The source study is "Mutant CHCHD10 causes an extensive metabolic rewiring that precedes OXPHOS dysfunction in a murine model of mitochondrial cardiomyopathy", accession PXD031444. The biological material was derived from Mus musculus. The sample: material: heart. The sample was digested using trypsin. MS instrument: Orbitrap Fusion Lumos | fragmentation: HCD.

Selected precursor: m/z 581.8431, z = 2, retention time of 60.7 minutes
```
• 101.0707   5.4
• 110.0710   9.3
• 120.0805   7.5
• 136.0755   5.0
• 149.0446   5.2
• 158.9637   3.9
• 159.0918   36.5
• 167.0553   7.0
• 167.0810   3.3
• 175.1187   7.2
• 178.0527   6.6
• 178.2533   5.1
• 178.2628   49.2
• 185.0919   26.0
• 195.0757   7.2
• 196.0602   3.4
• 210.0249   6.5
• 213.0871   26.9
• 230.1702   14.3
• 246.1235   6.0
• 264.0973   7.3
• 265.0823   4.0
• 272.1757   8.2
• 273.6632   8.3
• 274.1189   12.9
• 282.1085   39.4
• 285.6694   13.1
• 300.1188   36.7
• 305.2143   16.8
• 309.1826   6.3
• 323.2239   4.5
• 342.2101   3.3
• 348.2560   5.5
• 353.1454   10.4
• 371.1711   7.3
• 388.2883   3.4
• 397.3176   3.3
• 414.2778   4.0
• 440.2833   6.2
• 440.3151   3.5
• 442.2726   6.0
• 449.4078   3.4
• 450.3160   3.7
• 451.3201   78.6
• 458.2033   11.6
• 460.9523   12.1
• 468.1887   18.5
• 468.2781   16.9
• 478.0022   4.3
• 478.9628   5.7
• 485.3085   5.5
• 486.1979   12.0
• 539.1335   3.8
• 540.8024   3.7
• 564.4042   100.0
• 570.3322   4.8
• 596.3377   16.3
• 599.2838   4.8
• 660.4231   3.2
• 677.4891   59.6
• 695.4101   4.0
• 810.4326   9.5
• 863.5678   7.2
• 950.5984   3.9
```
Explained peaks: 159.0918 [Imm-W], 185.0919 [a2], 195.0757 [b2-H2O], 213.0871 [b2], 246.1235 [int. SW-CO], 274.1189 [int. SW], 282.1085 [b3-H2O], 300.1188 [b3], 305.2143 [tag ion], 371.1711 [int. PSW], 451.3201 [y1], 458.2033 [a4], 468.1887 [b4-H2O], 486.1979 [b4], 564.4042 [y2], 599.2838 [b5], 677.4891 [y3], 863.5678 [y4], 950.5984 [y5]
Best candidate: DPSWIIK(tmtpro)
Confidence: 98%
Lower-ranked matches: -
Modified residues: a TMTpro tag on K7 | Elemental formula: C49[13C]7H88N10[15N]2O14 | Calculated monoisotopic mass: 1161.6718 Da | Precursor error: -0.2 ppm | Explained intensity: 61% | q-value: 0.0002 | Protein match: Presequence protease, mitochondrial (Pitrm1, Q8K411) | Neutral mass: 1161.672 Da | Order not fixed by the main ion series: D1-P2